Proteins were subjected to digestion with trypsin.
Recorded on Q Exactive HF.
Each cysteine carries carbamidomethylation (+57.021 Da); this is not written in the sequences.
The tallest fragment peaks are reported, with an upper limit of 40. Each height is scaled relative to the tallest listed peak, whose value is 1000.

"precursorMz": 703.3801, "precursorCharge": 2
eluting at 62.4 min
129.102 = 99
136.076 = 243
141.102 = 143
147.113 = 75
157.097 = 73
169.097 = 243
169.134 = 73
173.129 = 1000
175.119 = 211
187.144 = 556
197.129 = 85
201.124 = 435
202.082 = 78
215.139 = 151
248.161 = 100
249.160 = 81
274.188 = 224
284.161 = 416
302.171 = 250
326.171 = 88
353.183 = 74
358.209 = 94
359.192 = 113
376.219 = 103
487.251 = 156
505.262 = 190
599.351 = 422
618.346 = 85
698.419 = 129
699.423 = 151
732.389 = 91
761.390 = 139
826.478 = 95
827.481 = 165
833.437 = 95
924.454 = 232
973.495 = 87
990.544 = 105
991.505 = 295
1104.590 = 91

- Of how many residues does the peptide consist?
  Number of residues: 13.

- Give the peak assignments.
    147.11 y1 +K
  248.16 y2 +T
  376.22 y3 +Q
  505.26 y4 +E
  618.35 y5 +I
  732.39 y6 +N
  833.44 y7 +T
  991.51 y9 +GT
  1104.59 y10 +L
  201.12 b2 +SI
  302.17 b3 +T
  129.10 y1-18
  358.21 y3-18
  359.19 y3-17
  487.25 y4-18
  973.50 y9-18
  284.16 b3-18
  173.13 a2
  187.14 IT-28 internal
  197.13 IT-18 internal
  215.14 IT internal

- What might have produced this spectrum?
    SITLGTTNIEQTK (0.99)

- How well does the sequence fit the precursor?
  The mass error is -0.3 ppm, as the calculated m/z is 703.3803.

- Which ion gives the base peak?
  The peak at m/z 173.129 comes from a2, that is, the first 2 residues (SI), charge 1+, minus CO.